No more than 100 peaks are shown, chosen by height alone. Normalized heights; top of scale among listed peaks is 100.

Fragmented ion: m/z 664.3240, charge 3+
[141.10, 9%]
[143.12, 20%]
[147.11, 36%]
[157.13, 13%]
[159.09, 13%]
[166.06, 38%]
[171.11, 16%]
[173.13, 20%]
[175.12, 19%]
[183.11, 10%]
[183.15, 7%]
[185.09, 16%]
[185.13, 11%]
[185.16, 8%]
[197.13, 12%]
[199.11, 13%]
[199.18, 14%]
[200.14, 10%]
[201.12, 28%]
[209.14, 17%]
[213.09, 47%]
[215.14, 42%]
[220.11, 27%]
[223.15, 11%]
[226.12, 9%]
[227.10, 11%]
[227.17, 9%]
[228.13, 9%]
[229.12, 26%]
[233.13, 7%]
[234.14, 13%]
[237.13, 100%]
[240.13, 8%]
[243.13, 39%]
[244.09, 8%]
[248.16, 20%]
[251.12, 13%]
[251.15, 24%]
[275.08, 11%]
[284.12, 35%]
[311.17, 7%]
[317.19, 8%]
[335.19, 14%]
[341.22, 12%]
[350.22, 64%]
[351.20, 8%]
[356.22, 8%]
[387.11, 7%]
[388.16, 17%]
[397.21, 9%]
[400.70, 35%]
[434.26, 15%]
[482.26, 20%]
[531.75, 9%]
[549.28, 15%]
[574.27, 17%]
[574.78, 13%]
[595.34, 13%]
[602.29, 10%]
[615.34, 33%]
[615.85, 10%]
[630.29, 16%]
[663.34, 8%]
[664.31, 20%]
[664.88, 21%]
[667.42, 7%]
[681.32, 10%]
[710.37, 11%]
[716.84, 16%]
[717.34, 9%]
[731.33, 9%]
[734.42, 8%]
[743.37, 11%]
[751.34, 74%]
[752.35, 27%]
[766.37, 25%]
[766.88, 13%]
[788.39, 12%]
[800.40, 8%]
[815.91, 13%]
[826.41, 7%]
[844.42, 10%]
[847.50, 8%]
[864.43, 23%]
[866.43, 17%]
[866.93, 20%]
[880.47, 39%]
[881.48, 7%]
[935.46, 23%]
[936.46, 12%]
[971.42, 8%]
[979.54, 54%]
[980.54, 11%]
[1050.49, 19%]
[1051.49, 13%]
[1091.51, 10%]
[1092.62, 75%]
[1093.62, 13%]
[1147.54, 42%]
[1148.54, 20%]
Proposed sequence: LEIC(cam)NLTPDALSDDSVTK, probability 99%
Modified residues: carbamidomethylation on C4; Calculated monoisotopic mass: 1989.9565 Da; Matched intensity: 30%; Protein: Calpain-2 catalytic subunit (CAPN2, A0A671TFU1); Protein's organism: Sparus aurata; Neutral mass: 1989.950 Da; Residues whose order the peaks leave open: L1-E2, C4-N5, S12-D13, S15-V16
Interpreted peaks:
| m/z | ion |
|---|---|
| 147.11 | y1 |
| 248.16 | y2 |
| 434.26 | y4 |
| 549.28 | y5 |
| 751.34 | y7 |
| 864.43 | y8 |
| 935.46 | y9 |
| 1050.49 | y10 |
| 1147.54 | y11 |
| 574.27 | y11++ |
| 243.13 | b2 |
| 356.22 | b3 |
| 630.29 | b5 |
| 743.37 | b6 |
| 844.42 | b7 |
| 826.41 | b7-H2O |
| 215.14 | a2 |
| 602.29 | a5 |
| 284.12 | internal PDA |
| 388.16 | internal IC(cam)N |
| 397.21 | internal PDAL |
| 574.78 | y11++ iso1 |
| 752.35 | y7 iso1 |
| 936.46 | y9 iso1 |
| 1051.49 | y10 iso1 |
| 1148.54 | y11 iso1 |

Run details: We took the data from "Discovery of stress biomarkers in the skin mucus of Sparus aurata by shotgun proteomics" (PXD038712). Organism(s): Sparus aurata. The sample: material: skin mucus; treatment: hypoxia. Digestion protease: trypsin. Acquisition instrument: Q Exactive.